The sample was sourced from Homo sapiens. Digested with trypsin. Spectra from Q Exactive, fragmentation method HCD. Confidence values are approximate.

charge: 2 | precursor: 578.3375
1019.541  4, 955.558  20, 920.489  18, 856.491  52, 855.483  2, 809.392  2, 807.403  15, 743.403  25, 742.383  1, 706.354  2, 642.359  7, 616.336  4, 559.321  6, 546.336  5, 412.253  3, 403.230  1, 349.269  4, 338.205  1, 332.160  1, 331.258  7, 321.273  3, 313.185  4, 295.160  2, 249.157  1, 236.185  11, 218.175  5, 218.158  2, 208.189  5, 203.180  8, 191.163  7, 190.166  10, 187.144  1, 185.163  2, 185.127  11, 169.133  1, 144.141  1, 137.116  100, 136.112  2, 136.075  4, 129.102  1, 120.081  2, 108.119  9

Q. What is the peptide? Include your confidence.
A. K[Label:13C(6)15N(2)]VITM[Oxidation]FVQR[Label:13C(6)15N(4)] (prob. 99%)

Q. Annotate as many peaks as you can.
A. 185.127 y1 +R[Label:13C(6)15N(4)], 313.185 y2 +Q, 412.253 y3 +V, 559.321 y4 +F, 706.354 y5 +M[Oxidation], 807.403 y6 +T, 920.489 y7 +I, 1019.541 y8 +V, 236.185 b2 +K[Label:13C(6)15N(2)]V, 349.269 b3 +I, 642.359 y5-CH4SO, 743.403 y6-CH4SO, 856.491 y7-CH4SO, 955.558 y8-CH4SO, 218.175 b2-H2O, 331.258 b3-H2O, 208.189 a2, 321.273 a3, 546.336 p-CH4SO++, 120.081 imm. F

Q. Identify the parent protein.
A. X-ray repair cross-complementing protein 5 (XRCC5, P13010), residues 36 to 44.